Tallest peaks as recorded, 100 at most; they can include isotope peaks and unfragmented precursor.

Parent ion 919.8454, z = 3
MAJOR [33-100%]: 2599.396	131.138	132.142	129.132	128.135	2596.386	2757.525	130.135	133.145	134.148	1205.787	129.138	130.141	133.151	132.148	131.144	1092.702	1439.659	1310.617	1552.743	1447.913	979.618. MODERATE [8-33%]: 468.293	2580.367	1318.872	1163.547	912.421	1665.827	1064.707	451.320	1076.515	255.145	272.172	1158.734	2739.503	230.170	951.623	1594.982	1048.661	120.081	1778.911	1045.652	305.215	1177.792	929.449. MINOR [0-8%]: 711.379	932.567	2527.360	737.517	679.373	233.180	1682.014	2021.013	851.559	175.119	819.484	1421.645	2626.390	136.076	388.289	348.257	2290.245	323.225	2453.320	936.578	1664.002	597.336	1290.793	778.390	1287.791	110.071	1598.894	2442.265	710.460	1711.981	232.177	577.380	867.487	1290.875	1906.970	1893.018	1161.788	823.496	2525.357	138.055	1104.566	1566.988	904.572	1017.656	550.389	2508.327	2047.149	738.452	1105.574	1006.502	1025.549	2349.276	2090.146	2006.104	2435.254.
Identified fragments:
y1 +R 175.119
y2 +P 272.172
y4 +PV 468.293
y5 +E 597.336
y6 +N 711.379
y7 +W[Dioxidation] 929.449
y8 +F 1076.515
y9 +S 1163.547
y10 +F 1310.617
y11 +E 1439.659
y12 +L 1552.743
y13 +L 1665.827
y14 +L 1778.911
y15 +Q 1906.970
y16 +N 2021.013
b1 +[TMTpro]-K[TMTpro] 737.517
b2 +N 851.559
b3 +Q 979.618
b4 +L 1092.702
b5 +L 1205.787
b6 +L 1318.872
b7 +E 1447.913
b8 +F 1594.982
b9 +S 1682.014
b11 +FW[Dioxidation] 2047.149
b13 +NE 2290.245
y2-NH3 255.145
y7-NH3 912.421
y11-H2O 1421.645
b9-H2O 1664.002
a3 951.623
a4 1064.707
a5 1177.792
a6 1290.875
a8 1566.988
p 2757.525
immonium F 120.081
whole tag 305.215
tag reporter 128.135
tag reporter 129.132
tag reporter 129.138
tag reporter 130.135
tag reporter 130.141
tag reporter 131.138
tag reporter 131.144
tag reporter 132.142
tag reporter 132.148
tag reporter 133.145
tag reporter 133.151
tag reporter 134.148
Candidates, best first:
1. [TMTpro]-K[TMTpro]NQLLLEFSFW[Dioxidation]NEPVPR (confidence 90%)
PTMs: a TMTpro tag on the N-terminus, a TMTpro tag on K1 and dioxidation on W11 | Monoisotopic mass: 2756.5147 Da | Error: -0.1 ppm | Bond coverage: 15 of 16 | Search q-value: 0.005 | Observed mass: 2756.514 Da | Order not fixed by the main ion series: P14-V15

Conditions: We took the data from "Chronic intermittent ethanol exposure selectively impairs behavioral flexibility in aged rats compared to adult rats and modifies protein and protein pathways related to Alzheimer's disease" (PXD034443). Taxonomy: Rattus norvegicus. Sample conditions: material: hippocampus; time: aged (70 weeks old at start); tmt mix: ethanol gavage and water gavage rats; fraction: 18. Enzyme used for proteolysis: trypsin. MS used: Q Exactive HF.